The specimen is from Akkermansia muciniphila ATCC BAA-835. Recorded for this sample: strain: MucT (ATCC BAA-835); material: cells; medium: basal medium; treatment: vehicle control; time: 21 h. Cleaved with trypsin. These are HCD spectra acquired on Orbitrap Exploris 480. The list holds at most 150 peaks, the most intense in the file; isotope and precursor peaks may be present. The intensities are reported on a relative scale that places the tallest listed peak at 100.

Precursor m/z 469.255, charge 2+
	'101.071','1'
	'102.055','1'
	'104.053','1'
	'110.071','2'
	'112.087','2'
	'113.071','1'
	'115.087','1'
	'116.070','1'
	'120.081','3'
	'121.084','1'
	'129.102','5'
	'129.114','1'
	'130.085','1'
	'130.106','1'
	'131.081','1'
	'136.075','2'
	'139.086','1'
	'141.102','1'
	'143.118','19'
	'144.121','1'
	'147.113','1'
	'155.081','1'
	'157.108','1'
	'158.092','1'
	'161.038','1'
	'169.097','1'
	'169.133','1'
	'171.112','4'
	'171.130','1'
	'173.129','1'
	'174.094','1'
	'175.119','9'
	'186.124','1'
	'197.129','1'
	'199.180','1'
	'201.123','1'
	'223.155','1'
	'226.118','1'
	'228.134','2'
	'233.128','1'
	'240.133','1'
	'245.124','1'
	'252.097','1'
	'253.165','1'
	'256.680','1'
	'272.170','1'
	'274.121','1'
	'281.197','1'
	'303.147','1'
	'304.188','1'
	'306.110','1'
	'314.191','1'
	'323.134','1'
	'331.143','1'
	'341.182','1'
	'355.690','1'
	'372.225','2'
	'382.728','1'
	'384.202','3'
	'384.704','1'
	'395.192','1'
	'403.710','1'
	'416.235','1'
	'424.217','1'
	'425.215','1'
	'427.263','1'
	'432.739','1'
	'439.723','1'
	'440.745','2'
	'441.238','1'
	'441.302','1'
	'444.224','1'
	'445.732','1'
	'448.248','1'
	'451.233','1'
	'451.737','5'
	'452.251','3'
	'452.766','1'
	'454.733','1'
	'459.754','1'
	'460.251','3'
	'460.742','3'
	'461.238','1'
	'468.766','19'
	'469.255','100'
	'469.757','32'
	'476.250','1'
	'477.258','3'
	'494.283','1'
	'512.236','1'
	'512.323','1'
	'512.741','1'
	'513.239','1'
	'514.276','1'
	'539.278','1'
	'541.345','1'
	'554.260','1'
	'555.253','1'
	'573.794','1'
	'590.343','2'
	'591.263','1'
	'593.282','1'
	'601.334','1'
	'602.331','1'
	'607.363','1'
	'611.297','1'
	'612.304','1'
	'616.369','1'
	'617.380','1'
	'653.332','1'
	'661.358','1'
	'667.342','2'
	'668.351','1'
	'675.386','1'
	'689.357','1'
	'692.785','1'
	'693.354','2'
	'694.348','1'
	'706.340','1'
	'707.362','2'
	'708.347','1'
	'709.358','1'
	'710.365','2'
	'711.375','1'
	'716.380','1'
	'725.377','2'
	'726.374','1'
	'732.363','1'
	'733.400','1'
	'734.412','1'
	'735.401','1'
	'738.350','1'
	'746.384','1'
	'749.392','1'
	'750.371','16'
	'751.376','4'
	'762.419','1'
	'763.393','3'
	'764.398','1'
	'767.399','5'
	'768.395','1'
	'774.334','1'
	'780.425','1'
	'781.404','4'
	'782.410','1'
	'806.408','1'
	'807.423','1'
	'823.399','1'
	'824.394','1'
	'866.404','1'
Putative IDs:
1) GIGCLYRR, 99%
Modifications: none; Elemental formula: C40H68N14O10S; Calculated mass: 936.4964 Da; Matched intensity: 67%; Cleavages seen: 6 of 7; Protein: cysteine desulfurase (Amuc_0470, B2UNT8); Protein's organism: Akkermansia muciniphila; Stretches of unproven order: Y6-R7
Ions assigned:
112.087  R-NH3 immonium
129.114  R immonium
136.075  Y immonium
143.118  a(2)
144.121  a(2) iso1
157.108  y(1)-H2O
158.092  y(1)-NH3
161.038  int(GC)
171.112  b(2)
175.119  y(1)
228.134  b(3)
274.121  int(IGC)
303.147  a(4)
304.188  y(4) 2+
314.191  y(2)-NH3
331.143  b(4)
355.690  y(5) 2+
384.202  y(6) 2+
384.704  y(6) 2+ iso1
416.235  a(5)
440.745  y(7) 2+
444.224  b(5)
460.251  parent-H2O 2+
460.742  parent-NH3 2+
469.255  parent 2+
469.757  parent 2+ iso1
477.258  y(3)-NH3
494.283  y(3)
590.343  y(4)-NH3
607.363  y(4)
693.354  y(5)-NH3
735.401  a(7)
750.371  y(6)-NH3
751.376  y(6)-NH3 iso1
763.393  b(7)
764.398  b(7) iso1
767.399  y(6)